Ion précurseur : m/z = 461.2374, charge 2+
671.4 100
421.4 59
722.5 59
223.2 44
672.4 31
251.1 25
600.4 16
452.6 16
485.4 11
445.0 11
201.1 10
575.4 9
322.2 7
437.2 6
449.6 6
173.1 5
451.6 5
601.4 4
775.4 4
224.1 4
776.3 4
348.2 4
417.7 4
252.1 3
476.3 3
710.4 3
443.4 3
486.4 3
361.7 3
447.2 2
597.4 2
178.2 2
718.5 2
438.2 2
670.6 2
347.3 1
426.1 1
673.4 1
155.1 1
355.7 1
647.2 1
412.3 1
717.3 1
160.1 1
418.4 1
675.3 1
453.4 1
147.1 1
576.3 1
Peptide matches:
- SYADPLQK, 0.99
PTMs: none | Theoretical neutral mass: 920.4603 Da | Precursor error: -0.1 ppm | Matched intensity: 55% | Measured neutral mass: 920.460 Da
Labelled peaks:
  671.4 y6
  223.2 a2
  672.4 y6 iso1
  251.1 b2
  600.4 y5
  452.6 precursor-H2O^2
  485.4 y4
  322.2 b3
  437.2 b4
  601.4 y5 iso1
  775.4 b7
  486.4 y4 iso1
  438.2 b4 iso1
  147.1 y1

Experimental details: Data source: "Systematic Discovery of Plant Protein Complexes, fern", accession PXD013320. Sample organism: Ceratopteris richardii. Sample details: run type: fraction series; material: frond extract; extract: native extract, size exclusion chromatography. Enzyme: trypsin. Instrument: Orbitrap Fusion. Low-resolution MS/MS; allow 0.5 m/z on fragment masses.